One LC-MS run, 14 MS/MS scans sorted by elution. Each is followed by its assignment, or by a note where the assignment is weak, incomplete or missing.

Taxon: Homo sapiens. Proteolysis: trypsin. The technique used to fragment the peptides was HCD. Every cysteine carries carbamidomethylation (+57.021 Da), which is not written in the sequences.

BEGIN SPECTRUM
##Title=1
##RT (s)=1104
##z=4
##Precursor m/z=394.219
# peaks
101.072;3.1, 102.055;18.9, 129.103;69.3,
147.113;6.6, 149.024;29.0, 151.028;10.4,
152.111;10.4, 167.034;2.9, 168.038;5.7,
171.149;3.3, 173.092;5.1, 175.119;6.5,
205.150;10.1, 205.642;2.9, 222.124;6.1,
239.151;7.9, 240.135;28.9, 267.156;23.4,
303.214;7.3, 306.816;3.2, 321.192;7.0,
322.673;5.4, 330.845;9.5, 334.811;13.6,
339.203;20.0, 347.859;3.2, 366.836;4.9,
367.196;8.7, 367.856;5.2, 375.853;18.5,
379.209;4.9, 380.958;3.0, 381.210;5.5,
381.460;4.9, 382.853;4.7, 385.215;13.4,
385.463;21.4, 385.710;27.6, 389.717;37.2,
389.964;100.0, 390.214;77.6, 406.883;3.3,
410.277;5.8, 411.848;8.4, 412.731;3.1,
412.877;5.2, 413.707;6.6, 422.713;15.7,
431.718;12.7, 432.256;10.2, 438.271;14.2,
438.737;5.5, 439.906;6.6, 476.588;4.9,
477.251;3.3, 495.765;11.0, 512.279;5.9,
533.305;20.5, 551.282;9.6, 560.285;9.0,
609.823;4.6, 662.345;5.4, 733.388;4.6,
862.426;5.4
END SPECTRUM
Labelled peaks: 147.113 (y1) | 303.214 (y2) | 152.111 (y2++) | 432.256 (y3) | 533.305 (y4) | 267.156 (y4++) | 662.345 (y5) | 733.388 (y6) | 367.196 (y6++) | 862.426 (y7) | 431.718 (y7++) | 495.765 (y8++) | 330.845 (y8+++) | 560.285 (y9++) | 609.823 (y10++) | 406.883 (y10+++) | 439.906 (y11+++) | 347.859 (b9+++) | 476.588 (b12+++) | 129.103 (y1-H2O) | 322.673 (y5-H2O++) | 422.713 (y7-H2O++) | 551.282 (y9-H2O++) | 239.151 (b2-H2O) | 240.135 (b2-NH3) | 339.203 (b3-NH3) | 438.271 (b4-NH3) | 412.731 (b7-NH3++) | 512.279 (b9-H2O++) | 101.072 (a1) | 389.717 (precursor-H2O++++) | 389.964 (precursor-NH3++++) | 102.055 (immonium E) | 390.214 (precursor-NH3++++ iso1)
Peptide matches:
1. QKVVEKEAETERK 99%

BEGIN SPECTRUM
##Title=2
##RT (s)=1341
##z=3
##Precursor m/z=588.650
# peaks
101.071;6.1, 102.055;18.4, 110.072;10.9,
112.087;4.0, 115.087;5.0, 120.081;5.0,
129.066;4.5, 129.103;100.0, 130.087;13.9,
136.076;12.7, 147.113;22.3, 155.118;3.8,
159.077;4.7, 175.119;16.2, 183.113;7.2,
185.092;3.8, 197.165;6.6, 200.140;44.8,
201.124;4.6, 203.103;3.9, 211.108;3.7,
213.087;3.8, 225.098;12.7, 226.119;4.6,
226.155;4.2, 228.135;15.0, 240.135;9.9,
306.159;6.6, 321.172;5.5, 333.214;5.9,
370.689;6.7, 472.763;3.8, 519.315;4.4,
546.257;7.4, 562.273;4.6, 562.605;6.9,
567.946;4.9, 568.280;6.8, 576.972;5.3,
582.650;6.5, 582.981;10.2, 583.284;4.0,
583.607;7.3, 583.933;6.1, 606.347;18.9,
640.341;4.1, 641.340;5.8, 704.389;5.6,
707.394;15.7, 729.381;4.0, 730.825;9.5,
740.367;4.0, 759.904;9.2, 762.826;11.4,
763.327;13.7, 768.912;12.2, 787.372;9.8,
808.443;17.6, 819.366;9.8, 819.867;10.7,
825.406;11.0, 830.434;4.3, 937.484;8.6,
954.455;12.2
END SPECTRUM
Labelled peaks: 147.113 (y1) | 333.214 (y3) | 519.315 (y5) | 606.347 (y6) | 707.394 (y7) | 808.443 (y8) | 937.484 (y9) | 640.341 (y12++) | 704.389 (y13++) | 768.912 (y14++) | 228.135 (b2) | 129.103 (y1-H2O) | 130.087 (y1-NH3) | 759.904 (y14-H2O++) | 211.108 (b2-NH3) | 200.140 (a2) | 582.650 (precursor-H2O+++) | 582.981 (precursor-NH3+++) | 102.055 (immonium E)
Peptide matches:
1. NLEKKDVETTSSVSVK 99%

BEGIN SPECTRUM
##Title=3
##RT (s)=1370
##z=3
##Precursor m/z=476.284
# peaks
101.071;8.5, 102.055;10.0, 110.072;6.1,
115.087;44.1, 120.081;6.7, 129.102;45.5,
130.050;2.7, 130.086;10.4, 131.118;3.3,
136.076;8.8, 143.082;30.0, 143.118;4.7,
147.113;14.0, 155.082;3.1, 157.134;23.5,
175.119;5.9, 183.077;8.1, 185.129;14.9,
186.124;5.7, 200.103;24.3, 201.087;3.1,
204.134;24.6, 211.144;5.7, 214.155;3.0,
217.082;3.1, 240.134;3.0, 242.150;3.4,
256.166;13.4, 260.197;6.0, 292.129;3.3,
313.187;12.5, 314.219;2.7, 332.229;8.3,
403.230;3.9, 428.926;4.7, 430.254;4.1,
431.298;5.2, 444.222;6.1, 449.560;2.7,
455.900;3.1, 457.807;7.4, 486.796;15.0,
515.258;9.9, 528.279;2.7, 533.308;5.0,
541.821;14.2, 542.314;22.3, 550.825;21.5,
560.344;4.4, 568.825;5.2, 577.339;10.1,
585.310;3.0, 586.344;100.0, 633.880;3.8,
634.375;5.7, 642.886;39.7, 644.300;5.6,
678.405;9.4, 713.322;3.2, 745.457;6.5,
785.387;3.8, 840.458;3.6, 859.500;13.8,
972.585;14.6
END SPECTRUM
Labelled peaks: 147.113 (y1) | 204.134 (y2) | 332.229 (y3) | 431.298 (y4) | 560.344 (y5) | 745.457 (y7) | 859.500 (y8) | 430.254 (y8++) | 972.585 (y9) | 486.796 (y9++) | 550.825 (y10++) | 586.344 (y11++) | 642.886 (y12++) | 428.926 (y12+++) | 678.405 (y13++) | 143.082 (b2) | 256.166 (b3) | 129.102 (y1-H2O) | 130.086 (y1-NH3) | 186.124 (y2-H2O) | 314.219 (y3-H2O) | 541.821 (y10-H2O++) | 542.314 (y10-NH3++) | 577.339 (y11-H2O++) | 633.880 (y12-H2O++) | 634.375 (y12-NH3++) | 115.087 (a2) | 157.134 (int AI-CO) | 185.129 (int AI) | 200.103 (int AQ) | 214.155 (int QL-CO) | 242.150 (int QL) | 313.187 (int IAQ) | 101.071 (immonium Q) | 102.055 (immonium E)
Peptide matches:
1. AAIAQLNGKEVKGK 99%

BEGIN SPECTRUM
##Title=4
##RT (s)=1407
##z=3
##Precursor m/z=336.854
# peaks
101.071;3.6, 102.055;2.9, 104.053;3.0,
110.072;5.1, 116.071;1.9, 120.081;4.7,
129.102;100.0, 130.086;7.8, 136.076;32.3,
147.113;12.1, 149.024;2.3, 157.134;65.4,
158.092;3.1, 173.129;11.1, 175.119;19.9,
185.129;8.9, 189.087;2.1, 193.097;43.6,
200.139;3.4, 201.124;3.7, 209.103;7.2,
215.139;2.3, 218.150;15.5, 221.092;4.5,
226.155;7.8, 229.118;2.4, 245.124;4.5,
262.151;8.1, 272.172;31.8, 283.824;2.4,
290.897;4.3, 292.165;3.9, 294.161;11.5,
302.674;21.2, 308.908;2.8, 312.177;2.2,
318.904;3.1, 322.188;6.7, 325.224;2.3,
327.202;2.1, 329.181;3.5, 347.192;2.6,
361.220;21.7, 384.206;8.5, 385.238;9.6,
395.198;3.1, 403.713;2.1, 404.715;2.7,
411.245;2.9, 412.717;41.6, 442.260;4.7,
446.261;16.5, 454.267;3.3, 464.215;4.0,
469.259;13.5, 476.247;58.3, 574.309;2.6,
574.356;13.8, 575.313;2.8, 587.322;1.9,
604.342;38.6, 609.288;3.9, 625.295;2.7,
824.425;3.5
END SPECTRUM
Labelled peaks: 175.119 (y1) | 262.151 (y2) | 361.220 (y3) | 476.247 (y4) | 604.342 (y5) | 302.674 (y5++) | 384.206 (y6++) | 824.425 (y7) | 412.717 (y7++) | 469.259 (y8++) | 185.129 (b2) | 158.092 (y1-NH3) | 245.124 (y2-NH3) | 294.161 (y5-NH3++) | 403.713 (y7-H2O++) | 157.134 (a2) | 193.097 (int GY-CO) | 221.092 (int GY) | 292.165 (int YK) | 464.215 (int GYKD) | 136.076 (immonium Y)
Peptide matches:
1. ALGYKDVSR 99%

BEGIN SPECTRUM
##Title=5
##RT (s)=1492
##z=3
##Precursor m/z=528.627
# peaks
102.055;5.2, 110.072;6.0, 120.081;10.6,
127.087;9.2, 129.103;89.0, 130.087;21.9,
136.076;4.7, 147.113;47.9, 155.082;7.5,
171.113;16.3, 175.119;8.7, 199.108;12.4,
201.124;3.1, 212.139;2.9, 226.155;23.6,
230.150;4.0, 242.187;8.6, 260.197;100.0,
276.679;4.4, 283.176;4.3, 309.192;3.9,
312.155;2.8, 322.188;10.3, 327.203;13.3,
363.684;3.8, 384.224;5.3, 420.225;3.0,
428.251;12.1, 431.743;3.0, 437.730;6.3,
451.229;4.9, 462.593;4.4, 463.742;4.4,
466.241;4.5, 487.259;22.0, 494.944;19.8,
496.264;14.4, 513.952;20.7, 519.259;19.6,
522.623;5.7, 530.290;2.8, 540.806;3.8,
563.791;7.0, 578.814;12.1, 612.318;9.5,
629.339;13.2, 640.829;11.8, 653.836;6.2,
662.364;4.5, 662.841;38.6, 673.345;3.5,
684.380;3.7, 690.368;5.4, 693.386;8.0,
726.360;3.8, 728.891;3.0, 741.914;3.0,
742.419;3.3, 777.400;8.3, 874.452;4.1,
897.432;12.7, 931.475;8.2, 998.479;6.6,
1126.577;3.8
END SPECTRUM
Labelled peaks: 147.113 (y1) | 260.197 (y2) | 690.368 (y6) | 777.400 (y7) | 874.452 (y8) | 437.730 (y8++) | 931.475 (y9) | 466.241 (y9++) | 530.290 (y10++) | 578.814 (y11++) | 629.339 (y12++) | 693.386 (y13++) | 462.593 (y13+++) | 741.914 (y14++) | 494.944 (y14+++) | 199.108 (b2) | 327.203 (b3) | 428.251 (b4) | 540.806 (b11++) | 662.841 (b13++) | 129.103 (y1-H2O) | 130.087 (y1-NH3) | 242.187 (y2-H2O) | 673.345 (y6-NH3) | 684.380 (y13-H2O++) | 309.192 (b3-H2O) | 653.836 (b13-H2O++) | 171.113 (a2) | 522.623 (precursor-H2O+++) | 127.087 (int GP-CO) | 155.082 (int GP) | 212.139 (int KT-H2O) | 226.155 (int PK) | 230.150 (int KT) | 283.176 (int PKG) | 384.224 (int TPKG) | 102.055 (immonium E) | 742.419 (y14++ iso1)
Peptide matches:
1. TPKTPKGPSSVEDIK 99%

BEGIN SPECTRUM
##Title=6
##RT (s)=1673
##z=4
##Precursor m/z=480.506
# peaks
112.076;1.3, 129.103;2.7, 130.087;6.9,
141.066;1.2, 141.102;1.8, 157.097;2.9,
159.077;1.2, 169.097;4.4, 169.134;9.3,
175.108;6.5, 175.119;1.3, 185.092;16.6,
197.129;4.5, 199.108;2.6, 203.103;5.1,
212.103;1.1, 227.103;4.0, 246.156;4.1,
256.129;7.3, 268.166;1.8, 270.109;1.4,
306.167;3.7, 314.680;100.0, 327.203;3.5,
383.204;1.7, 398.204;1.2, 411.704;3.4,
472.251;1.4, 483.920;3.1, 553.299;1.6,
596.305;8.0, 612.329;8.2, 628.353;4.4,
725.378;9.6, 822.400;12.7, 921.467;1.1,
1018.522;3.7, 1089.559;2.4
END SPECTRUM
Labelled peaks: 175.119 (y1) | 246.156 (y2) | 628.353 (y5) | 314.680 (y5++) | 612.329 (y11++) | 725.378 (y13++) | 483.920 (y13+++) | 203.103 (b2) | 306.167 (y5-NH3++) | 185.092 (b2-H2O) | 256.129 (b3-H2O) | 175.108 (a2) | 141.102 (int AP-CO) | 169.097 (int AP) | 169.134 (int PV-CO) | 197.129 (int PV) | 199.108 (int PT) | 227.103 (int PE) | 268.166 (int APV) | 270.109 (int PGD) | 327.203 (int PTK) | 383.204 (int PRE) | 398.204 (int KPGD) | 553.299 (int PEPTK) | 596.305 (int PTKPGD)
Peptide matches:
1. TTAPVPEPTKPGDPREAR 90%

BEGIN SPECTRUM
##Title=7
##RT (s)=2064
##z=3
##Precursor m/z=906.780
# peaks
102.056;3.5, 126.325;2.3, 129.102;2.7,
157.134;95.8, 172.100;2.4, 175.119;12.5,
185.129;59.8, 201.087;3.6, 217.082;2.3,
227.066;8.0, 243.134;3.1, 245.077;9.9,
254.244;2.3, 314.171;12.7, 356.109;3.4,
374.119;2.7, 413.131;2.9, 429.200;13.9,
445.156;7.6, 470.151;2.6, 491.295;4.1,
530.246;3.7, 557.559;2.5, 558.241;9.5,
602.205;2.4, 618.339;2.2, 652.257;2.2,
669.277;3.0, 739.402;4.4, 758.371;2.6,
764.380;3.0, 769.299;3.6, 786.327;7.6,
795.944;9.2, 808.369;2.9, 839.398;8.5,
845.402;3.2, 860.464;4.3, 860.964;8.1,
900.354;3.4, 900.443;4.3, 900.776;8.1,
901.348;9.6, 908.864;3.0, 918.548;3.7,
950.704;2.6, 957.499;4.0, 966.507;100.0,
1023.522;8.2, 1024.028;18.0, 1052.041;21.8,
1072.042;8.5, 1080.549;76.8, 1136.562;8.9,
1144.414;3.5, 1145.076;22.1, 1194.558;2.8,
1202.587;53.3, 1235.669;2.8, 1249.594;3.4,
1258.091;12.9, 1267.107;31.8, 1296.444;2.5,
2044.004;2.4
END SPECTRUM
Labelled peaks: 175.119 (y1) | 491.295 (y4) | 918.548 (y8) | 1235.669 (y11) | 618.339 (y11++) | 739.402 (y13++) | 795.944 (y14++) | 860.464 (y15++) | 966.507 (y17++) | 1023.522 (y18++) | 1052.041 (y19++) | 1080.549 (y20++) | 1145.076 (y21++) | 1202.587 (y22++) | 1267.107 (y23++) | 185.129 (b2) | 314.171 (b3) | 429.200 (b4) | 558.241 (b5) | 786.327 (b8) | 957.499 (y17-H2O++) | 1072.042 (y20-NH3++) | 1136.562 (y21-NH3++) | 1258.091 (y23-H2O++) | 769.299 (b8-NH3) | 157.134 (a2) | 530.246 (a5) | 900.443 (precursor-H2O+++) | 900.776 (precursor-NH3+++) | 217.082 (int SE) | 227.066 (int ED-H2O) | 243.134 (int IE) | 245.077 (int ED) | 356.109 (int EDE-H2O) | 374.119 (int EDE) | 102.056 (immonium E) | 860.964 (y15++ iso1) | 1024.028 (y18++ iso1)
Peptide matches:
1. AIEDEGGNPDEIEITSEGNKKTSKR at M+1 90%

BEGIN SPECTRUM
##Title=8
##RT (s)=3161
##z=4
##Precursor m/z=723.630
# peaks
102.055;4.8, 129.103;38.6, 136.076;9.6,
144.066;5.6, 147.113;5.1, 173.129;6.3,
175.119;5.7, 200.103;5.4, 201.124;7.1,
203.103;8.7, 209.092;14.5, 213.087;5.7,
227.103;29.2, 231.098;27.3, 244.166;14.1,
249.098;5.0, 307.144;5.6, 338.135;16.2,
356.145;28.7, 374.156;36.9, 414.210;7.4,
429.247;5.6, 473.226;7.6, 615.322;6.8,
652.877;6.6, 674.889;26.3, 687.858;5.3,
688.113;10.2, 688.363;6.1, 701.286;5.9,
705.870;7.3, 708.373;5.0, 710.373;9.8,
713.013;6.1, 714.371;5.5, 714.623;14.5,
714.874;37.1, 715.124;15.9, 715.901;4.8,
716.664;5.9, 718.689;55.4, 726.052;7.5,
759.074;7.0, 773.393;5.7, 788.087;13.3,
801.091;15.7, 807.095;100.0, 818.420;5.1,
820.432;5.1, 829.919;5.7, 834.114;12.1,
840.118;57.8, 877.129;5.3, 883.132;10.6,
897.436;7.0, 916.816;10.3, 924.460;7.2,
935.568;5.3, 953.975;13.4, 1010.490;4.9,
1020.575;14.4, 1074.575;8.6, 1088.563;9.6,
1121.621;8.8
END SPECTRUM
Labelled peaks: 147.113 (y1) | 244.166 (y2) | 1074.575 (y10) | 726.052 (y20+++) | 759.074 (y21+++) | 788.087 (y22+++) | 807.095 (y23+++) | 840.118 (y24+++) | 883.132 (y25+++) | 916.816 (y26+++) | 687.858 (y26++++) | 144.066 (b1) | 374.156 (b3) | 473.226 (b4) | 129.103 (y1-H2O) | 227.103 (b2-H2O) | 356.145 (b3-H2O) | 203.103 (int TE-CO) | 213.087 (int TE-H2O) | 231.098 (int TE) | 102.055 (immonium E) | 688.113 (y26++++ iso1) | 688.363 (y26++++ iso2)
Peptide matches:
1. (ac)-TTEVGSVSEVKKDSSQLGTDATKEKPK 90%

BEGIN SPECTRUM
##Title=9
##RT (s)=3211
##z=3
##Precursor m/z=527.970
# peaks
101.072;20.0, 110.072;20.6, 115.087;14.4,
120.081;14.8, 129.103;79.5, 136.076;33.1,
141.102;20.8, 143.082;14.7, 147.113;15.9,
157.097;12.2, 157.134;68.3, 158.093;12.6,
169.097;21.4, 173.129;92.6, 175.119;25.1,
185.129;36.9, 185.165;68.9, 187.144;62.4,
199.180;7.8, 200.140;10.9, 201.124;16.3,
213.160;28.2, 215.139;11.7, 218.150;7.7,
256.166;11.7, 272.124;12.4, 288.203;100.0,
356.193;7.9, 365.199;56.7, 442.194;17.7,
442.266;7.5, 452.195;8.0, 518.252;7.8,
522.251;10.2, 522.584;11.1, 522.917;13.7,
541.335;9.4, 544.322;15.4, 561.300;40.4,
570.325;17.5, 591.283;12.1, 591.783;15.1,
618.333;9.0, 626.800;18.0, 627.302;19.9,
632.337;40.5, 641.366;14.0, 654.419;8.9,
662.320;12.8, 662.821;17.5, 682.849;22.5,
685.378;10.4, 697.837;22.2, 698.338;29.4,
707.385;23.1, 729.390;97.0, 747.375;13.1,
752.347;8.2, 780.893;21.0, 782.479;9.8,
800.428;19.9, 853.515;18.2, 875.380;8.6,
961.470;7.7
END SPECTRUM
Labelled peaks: 175.119 (y1) | 288.203 (y2) | 561.300 (y5) | 632.337 (y6) | 729.390 (y7) | 365.199 (y7++) | 800.428 (y8) | 685.378 (y13++) | 213.160 (b2) | 541.335 (b5) | 654.419 (b6) | 782.479 (b7) | 853.515 (b8) | 158.093 (y1-NH3) | 356.193 (y7-H2O++) | 185.165 (a2) | 442.194 (int PASAD) | 442.266 (int AKEI) | 101.072 (immonium Q)
Peptide matches:
1. LVAKEIQAPASADIR 99%

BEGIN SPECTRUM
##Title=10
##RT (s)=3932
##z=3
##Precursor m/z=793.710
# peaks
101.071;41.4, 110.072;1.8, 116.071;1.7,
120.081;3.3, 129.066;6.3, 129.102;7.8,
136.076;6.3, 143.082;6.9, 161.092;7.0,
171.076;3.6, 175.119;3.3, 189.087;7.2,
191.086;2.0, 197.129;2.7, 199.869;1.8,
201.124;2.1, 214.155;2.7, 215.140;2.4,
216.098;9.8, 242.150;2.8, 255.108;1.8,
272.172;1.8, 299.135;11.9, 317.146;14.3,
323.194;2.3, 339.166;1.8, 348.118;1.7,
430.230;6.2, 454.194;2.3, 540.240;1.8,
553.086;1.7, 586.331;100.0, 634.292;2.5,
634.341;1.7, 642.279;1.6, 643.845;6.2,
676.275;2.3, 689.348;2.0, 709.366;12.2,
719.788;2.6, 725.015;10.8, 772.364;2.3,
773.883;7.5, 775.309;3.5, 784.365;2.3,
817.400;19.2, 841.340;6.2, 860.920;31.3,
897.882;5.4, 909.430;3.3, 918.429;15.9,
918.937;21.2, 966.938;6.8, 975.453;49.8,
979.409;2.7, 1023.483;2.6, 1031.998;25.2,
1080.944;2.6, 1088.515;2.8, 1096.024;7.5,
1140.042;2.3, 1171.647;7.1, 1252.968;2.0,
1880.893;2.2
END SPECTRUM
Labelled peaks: 175.119 (y1) | 323.194 (y5++) | 1171.647 (y10) | 586.331 (y10++) | 643.845 (y11++) | 709.366 (y12++) | 773.883 (y13++) | 817.400 (y14++) | 860.920 (y15++) | 918.429 (y16++) | 975.453 (y17++) | 1031.998 (y18++) | 1096.024 (y19++) | 189.087 (b2) | 317.146 (b3) | 430.230 (b4) | 909.430 (y16-H2O++) | 966.938 (y17-NH3++) | 1023.483 (y18-NH3++) | 171.076 (b2-H2O) | 299.135 (b3-H2O) | 642.279 (b6-NH3) | 161.092 (a2) | 201.124 (int IS) | 214.155 (int QL-CO) | 216.098 (int SQ) | 242.150 (int QL) | 101.071 (immonium Q) | 918.937 (y16++ iso1)
Peptide matches:
1. TSQLNDSSEMDPSTQISLNRR 99%

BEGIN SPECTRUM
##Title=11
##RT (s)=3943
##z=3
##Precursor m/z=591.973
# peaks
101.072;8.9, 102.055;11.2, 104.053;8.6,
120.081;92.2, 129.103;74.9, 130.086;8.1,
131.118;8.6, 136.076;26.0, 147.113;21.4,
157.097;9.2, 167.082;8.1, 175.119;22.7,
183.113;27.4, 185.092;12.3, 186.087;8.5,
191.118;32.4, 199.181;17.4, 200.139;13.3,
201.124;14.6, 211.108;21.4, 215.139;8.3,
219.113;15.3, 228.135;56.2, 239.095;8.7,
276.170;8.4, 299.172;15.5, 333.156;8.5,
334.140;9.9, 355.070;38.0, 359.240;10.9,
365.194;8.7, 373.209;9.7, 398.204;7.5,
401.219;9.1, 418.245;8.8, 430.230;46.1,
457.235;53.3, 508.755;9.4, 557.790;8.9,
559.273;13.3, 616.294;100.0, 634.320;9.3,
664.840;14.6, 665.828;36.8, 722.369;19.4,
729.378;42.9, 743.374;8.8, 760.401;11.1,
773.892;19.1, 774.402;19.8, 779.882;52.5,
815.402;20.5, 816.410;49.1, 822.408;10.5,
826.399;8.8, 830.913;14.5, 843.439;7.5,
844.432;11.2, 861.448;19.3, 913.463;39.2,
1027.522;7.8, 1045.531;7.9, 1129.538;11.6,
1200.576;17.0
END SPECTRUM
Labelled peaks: 147.113 (y1) | 373.209 (y3) | 430.230 (y4) | 559.273 (y5) | 616.294 (y6) | 729.378 (y7) | 365.194 (y7++) | 816.410 (y8) | 913.463 (y9) | 457.235 (y9++) | 1129.538 (y11) | 1200.576 (y12) | 664.840 (y13++) | 773.892 (y15++) | 830.913 (y16++) | 228.135 (b2) | 299.172 (b3) | 760.401 (b7) | 861.448 (b8) | 1045.531 (b10) | 129.103 (y1-H2O) | 130.086 (y1-NH3) | 822.408 (y16-NH3++) | 211.108 (b2-NH3) | 743.374 (b7-NH3) | 843.439 (b8-H2O) | 1027.522 (b10-H2O) | 200.139 (a2) | 157.097 (int PS-CO) | 167.082 (int PS-H2O) | 183.113 (int SL-H2O) | 185.092 (int PS) | 186.087 (int NA) | 191.118 (int AF-CO) | 201.124 (int SL) | 219.113 (int AF) | 276.170 (int FK) | 333.156 (int NAF) | 418.245 (int AFKA) | 102.055 (immonium E) | 120.081 (immonium F)
Peptide matches:
1. LNAFKADTPSLGEGPEK 99%

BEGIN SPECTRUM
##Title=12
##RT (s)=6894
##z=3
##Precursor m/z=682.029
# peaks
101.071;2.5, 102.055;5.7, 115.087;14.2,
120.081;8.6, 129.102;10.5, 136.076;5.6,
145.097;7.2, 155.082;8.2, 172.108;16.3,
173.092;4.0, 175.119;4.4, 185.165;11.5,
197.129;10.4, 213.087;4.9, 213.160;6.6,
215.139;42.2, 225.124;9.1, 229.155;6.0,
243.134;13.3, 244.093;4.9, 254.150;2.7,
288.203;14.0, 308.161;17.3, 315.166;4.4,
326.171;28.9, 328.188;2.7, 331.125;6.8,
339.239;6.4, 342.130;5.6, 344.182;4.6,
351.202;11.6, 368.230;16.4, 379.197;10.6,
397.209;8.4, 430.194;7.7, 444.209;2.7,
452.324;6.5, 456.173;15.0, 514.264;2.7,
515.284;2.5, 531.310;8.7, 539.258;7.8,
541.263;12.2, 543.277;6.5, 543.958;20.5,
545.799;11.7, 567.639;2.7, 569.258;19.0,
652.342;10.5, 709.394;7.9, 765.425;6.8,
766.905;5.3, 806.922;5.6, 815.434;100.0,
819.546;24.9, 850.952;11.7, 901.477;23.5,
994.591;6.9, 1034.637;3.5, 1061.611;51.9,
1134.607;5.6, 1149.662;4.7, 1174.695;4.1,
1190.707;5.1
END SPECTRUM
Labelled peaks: 175.119 (y1) | 539.258 (y4) | 652.342 (y5) | 765.425 (y6) | 1061.611 (y9) | 531.310 (y9++) | 1174.695 (y10) | 709.394 (y12++) | 766.905 (y13++) | 815.434 (y14++) | 850.952 (y15++) | 567.639 (y15+++) | 901.477 (y16++) | 243.134 (b2) | 344.182 (b3) | 806.922 (y14-NH3++) | 225.124 (b2-H2O) | 326.171 (b3-H2O) | 397.209 (b4-H2O) | 102.055 (a1) | 215.139 (a2) | 145.097 (int TA-CO) | 155.082 (int TA-H2O) | 173.092 (int TA) | 213.087 (int PD) | 244.093 (int EN) | 342.130 (int PDE) | 456.173 (int PDEN) | 569.258 (int PDENI) | 136.076 (immonium Y)
Peptide matches:
1. ELTAPDENIPAKILSYNR 99%

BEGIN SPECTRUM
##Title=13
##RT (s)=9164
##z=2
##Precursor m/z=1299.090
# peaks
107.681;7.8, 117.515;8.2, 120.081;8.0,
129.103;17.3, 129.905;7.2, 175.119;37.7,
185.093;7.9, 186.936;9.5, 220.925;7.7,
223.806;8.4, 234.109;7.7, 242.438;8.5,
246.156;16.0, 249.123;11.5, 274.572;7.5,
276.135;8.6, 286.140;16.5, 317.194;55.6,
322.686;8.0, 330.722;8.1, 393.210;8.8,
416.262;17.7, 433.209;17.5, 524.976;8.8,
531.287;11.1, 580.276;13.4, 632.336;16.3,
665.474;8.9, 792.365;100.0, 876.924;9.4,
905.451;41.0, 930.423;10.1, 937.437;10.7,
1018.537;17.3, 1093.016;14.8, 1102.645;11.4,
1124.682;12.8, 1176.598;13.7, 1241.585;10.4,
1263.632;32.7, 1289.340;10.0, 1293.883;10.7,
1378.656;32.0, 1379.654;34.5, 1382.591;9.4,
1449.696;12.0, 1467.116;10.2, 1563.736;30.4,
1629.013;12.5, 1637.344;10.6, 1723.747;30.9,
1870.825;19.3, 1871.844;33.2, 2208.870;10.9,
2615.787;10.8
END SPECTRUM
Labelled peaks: 175.119 (y1) | 246.156 (y2) | 317.194 (y3) | 416.262 (y4) | 531.287 (y5) | 632.336 (y6) | 792.365 (y7) | 905.451 (y8) | 1018.537 (y9) | 1176.598 (y11) | 1263.632 (y12) | 1378.656 (y13) | 1449.696 (y14) | 1563.736 (y15) | 1723.747 (y16) | 1870.825 (y17) | 185.093 (b2-H2O) | 286.140 (b3-H2O) | 433.209 (b4-H2O) | 580.276 (b5-H2O) | 249.123 (int TF) | 276.135 (int FQ) | 120.081 (immonium F) | 1379.654 (y13 iso1) | 1871.844 (y17 iso1)
Peptide matches:
1. TTTFFQFCNADSGTLLCTDVAAR at M+1 50%
2. TTTFFQ(deam)FCNADSGTLLCTDVAAR 40%
The 1 Da shift has two readings: isotope or deamidation.

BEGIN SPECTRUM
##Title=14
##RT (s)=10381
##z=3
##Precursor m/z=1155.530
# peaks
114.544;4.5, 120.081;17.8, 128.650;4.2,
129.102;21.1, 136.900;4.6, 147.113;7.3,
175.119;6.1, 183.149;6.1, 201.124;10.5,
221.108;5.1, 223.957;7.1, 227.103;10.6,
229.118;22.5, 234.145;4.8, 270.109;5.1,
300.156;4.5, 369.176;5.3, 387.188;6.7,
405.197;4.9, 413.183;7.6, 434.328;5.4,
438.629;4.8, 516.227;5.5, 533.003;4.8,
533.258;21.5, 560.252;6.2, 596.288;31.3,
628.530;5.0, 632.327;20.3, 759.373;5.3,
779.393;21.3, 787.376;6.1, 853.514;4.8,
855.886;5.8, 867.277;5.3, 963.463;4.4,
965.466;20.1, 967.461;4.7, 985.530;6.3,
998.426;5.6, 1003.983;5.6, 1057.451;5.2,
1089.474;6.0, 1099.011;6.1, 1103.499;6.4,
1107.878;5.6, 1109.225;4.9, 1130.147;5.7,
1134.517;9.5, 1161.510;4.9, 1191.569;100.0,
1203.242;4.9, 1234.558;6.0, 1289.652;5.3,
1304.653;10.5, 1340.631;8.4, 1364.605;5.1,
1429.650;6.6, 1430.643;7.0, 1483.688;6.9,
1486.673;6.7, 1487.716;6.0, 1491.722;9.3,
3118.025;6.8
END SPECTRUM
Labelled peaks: 147.113 (y1) | 405.197 (y3) | 533.258 (y4) | 632.327 (y5) | 779.393 (y6) | 965.466 (y7) | 1191.569 (y9) | 596.288 (y9++) | 1304.653 (y10) | 229.118 (b2) | 129.102 (y1-H2O) | 387.188 (y3-H2O) | 516.227 (y4-NH3) | 201.124 (a2) | 227.103 (int PE) | 300.156 (int GEL) | 413.183 (int PEW) | 560.252 (int PEWF) | 787.376 (int PEWFVQ) | 120.081 (immonium F)
Peptide matches:
1. DLIDNSFNRYTFNEDEGELPEWFVQEEK at M+1 85%